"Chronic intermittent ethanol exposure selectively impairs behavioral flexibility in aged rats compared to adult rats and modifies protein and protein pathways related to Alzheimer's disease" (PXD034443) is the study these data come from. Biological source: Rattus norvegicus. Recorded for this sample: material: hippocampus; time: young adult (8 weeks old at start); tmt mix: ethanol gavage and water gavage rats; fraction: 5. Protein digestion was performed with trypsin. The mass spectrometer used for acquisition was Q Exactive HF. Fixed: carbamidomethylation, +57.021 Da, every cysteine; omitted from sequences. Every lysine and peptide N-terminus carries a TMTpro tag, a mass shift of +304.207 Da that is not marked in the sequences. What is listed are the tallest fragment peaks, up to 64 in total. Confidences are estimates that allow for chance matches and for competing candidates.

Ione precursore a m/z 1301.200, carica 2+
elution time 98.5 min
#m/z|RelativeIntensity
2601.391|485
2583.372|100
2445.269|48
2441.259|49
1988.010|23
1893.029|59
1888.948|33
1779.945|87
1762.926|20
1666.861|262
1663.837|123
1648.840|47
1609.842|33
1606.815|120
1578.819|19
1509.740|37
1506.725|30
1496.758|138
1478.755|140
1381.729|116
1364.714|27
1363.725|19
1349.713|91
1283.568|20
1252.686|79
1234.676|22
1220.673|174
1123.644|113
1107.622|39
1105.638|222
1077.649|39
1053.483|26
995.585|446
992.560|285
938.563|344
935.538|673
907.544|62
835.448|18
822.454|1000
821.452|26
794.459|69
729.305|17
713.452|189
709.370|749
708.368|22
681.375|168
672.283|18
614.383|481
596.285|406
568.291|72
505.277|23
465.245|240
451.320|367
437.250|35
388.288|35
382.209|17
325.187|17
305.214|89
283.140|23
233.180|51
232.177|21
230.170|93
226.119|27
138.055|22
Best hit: CMILIGIDEEQGPQVYK
Confidence in the match: firm
Modifications: only the fixed ones; Intensity explained: 92%; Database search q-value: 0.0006; Organism: Rattus norvegicus; Neutral mass: 2600.385 Da; Cleavage: one end was not made by the enzyme; Order not fixed by the main ion series: P13-Q14
Peaks accounted for: 822.454 is b4, 709.370 is b3, 935.538 is b5, 2601.391 is parent, 614.383 is y2, 995.585 is y6, 596.285 is b2, 451.320 is y1, 938.563 is y5, 992.560 is b6, 1666.861 is y12, 465.245 is b1, 1105.638 is b7, 713.452 is y3, 1220.673 is b8, 681.375 is a3, 1478.755 is b10, 1496.758 is y10, 1663.837 is b12, 1606.815 is b11, 1381.729 is y9, 1123.644 is y7, 1349.713 is b9, 305.214 is cleaved tag, 1779.945 is y13, 1252.686 is y8, 568.291 is a2, 794.459 is a4, 907.544 is a5, 1893.029 is y14, 1648.840 is y12-H2O, 1077.649 is a7, 437.250 is a1, 1888.948 is b14, 1609.842 is y11, 1364.714 is y9-NH3, 226.119 is internal-PQ, 1988.010 is b15, 283.140 is internal-QGP, 1234.676 is y8-H2O, 1762.926 is y13-NH3, 1578.819 is a11, 1363.725 is y9-H2O, 382.209 is internal-GPQV, 325.187 is internal-PQV